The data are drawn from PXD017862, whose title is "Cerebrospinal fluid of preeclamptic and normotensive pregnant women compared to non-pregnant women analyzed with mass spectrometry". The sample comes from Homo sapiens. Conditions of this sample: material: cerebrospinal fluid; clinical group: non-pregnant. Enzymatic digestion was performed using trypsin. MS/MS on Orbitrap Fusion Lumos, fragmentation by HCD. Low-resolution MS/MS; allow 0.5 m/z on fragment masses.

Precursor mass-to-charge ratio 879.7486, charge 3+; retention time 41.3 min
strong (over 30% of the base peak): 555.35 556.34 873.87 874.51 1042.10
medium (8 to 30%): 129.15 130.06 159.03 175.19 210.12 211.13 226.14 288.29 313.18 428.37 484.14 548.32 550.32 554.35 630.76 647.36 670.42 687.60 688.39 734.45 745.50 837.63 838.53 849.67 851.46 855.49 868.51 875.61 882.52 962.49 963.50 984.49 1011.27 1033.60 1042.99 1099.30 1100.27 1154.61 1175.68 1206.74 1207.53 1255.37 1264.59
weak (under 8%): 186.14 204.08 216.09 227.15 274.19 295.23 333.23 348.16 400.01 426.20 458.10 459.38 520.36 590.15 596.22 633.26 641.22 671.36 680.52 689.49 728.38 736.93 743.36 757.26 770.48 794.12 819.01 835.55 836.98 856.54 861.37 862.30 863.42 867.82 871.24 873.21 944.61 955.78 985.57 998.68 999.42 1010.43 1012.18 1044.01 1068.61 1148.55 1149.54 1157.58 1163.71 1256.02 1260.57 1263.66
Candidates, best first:
#1 KPSQLSSFSWDN[+0.9840]C[+57.0215]DEGKDPAVIR - 55%
#2 KPSQLSSFSWDNC[+57.0215]DEGKDPAVIR picked at isotope +1 - 5%
Deamidation and a 13C precursor both add about 1 Da.
Explained peaks (top candidate):
ion	m/z
y_1	175.19
y_2	288.29
y_5	555.35
y_6	670.42
y_8	855.49
y_8^2	428.37
y_10^2	550.32
y_11^2	630.76
y_13^2	745.50
y_19^2	1099.30
y_21^2	1206.74
y_22^2	1255.37
b_2	226.14
b_3	313.18
b_5	554.35
b_7	728.38
b_9	962.49
b_10	1148.55
b_11	1263.66
b_18^2	1042.10
b_21^2	1175.68
b_3-18	295.23
y_9 or b_17^2	984.49
precursor-18^3	873.87
imm W	159.03
y_5 13C	556.34
y_6 13C	671.36
y_8 13C	856.54